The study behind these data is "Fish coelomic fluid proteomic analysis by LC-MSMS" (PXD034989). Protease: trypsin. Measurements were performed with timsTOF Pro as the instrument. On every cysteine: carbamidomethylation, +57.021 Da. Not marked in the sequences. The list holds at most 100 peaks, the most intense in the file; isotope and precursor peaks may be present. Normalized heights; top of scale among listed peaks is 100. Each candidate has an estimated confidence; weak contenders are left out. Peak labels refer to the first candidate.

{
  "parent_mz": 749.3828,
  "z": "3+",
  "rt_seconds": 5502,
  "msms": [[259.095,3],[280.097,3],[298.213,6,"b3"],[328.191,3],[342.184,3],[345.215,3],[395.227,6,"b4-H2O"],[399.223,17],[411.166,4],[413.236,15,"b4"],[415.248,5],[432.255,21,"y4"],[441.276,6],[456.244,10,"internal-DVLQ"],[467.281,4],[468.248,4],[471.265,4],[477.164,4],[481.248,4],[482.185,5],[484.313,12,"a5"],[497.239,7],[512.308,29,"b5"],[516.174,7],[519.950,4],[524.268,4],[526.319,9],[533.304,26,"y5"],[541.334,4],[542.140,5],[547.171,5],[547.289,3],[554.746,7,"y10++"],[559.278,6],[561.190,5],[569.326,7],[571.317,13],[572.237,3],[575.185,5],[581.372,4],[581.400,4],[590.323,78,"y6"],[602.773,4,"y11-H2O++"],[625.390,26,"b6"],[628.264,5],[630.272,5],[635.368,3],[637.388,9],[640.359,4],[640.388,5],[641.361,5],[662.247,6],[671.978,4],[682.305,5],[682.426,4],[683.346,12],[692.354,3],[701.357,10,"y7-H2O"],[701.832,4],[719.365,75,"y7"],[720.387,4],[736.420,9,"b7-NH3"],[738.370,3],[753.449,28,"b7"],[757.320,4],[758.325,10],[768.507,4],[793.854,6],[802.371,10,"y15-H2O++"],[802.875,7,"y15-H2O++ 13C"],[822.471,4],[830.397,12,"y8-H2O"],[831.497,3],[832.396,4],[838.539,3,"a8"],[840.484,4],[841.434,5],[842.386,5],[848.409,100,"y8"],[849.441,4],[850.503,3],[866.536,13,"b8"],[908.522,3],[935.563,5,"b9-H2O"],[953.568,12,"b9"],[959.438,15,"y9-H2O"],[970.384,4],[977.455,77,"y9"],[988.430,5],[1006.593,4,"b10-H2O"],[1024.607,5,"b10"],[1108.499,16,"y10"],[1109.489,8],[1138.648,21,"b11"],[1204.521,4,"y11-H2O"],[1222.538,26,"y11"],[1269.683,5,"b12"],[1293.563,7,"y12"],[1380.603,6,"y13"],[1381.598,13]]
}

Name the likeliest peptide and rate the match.
1. ALLDVLQLSANMEEEGTGISR, 99%